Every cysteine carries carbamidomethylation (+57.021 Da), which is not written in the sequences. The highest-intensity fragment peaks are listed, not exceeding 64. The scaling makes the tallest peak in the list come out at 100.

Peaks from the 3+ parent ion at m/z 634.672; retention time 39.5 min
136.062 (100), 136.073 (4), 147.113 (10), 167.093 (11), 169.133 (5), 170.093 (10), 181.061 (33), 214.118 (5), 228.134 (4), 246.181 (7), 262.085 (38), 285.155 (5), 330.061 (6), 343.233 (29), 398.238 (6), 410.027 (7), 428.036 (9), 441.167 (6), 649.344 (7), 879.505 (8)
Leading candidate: NM(+15.99)INVALNHGTLQHPVK 0.90
Formula: C82H136N26O24S | Matched intensity: 33% | Bonds covered: 5 of 16 | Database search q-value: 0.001 | Protein: Small ribosomal subunit protein uS5 (rpsE, A6TEV5) | Location: 70-86 | Observed mass: 1900.994 Da | Stretches of unproven order: N1-M2, I3-H9, G10-H14
Fragment matches: b2 = 262.085, y3 = 343.233, y1 = 147.113, y8 = 879.505, y2 = 246.181, internal-INVA = 398.238, internal-NVA = 285.155

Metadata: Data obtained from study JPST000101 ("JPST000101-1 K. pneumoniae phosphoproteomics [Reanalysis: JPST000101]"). In terms of species, the sample is from Klebsiella pneumoniae. Bacterial proteins digested, phosphopeptides enriched, analysed by LC-MS/MS on a TripleTOF 5600. Conditions of this sample: extract: phosphopeptide enrichment. Cleavage enzyme: trypsin. Tandem mass spectra were obtained on TripleTOF 5600.